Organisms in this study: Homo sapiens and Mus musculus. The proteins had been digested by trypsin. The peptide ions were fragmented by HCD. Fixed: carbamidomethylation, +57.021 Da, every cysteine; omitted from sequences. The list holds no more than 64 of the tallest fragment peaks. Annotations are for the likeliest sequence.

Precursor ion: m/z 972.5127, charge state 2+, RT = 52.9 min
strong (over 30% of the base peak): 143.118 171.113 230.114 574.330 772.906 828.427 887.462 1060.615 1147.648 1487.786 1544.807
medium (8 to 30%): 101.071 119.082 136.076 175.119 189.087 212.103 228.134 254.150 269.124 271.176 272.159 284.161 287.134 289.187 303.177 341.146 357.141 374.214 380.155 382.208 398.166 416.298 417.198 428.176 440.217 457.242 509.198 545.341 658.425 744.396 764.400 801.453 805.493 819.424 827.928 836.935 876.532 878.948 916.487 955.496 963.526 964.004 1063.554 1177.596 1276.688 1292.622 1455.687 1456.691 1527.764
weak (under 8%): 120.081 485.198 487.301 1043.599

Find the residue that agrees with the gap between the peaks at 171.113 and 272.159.
A difference of 101.046 is observed; it matches threonine (T), residue mass 101.048.

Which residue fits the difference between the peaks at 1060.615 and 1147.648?
The difference is 87.033, which corresponds to serine (S), residue mass 87.032.

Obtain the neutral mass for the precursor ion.
1943.011 Da [(m/z − 1.00728) × 2].

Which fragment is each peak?
- immonium Q, 101.071
- immonium F, 120.081
- a2, 143.118
- b2, 171.113
- internal PN, 212.103
- internal TQ, 230.114
- b3-H2O, 254.150
- internal GPN, 269.124
- b3, 272.159
- internal TQG, 287.134
- internal PNE, 341.146
- b4-H2O, 382.208
- internal GPNE, 398.166
- y3, 416.298
- internal PNES, 428.176
- b5-NH3, 440.217
- b5, 457.242
- y4, 545.341
- y10^2+, 574.330
- y5, 658.425
- y13^2+, 744.396
- y14-NH3^2+, 764.400
- y14^2+, 772.906
- y6, 805.493
- y15-H2O^2+, 827.928
- y15-NH3^2+, 828.427
- y15^2+, 836.935
- y7, 876.532
- y16-NH3^2+, 878.948
- y16^2+, 887.462
- p-NH3^2+, 964.004
- y9, 1060.615
- y10, 1147.648
- y11, 1276.688
- y13, 1487.786
- y14, 1544.807

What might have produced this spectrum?
1. GITQGPNESPSAFLERLK, 99%

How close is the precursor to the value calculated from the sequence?
The calculated value is m/z 972.5129, and the resulting error is -0.2 ppm.

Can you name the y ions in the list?
y3, y4, y5, y6, y7, y9, y10, y11, y13, y14, y15 and y16.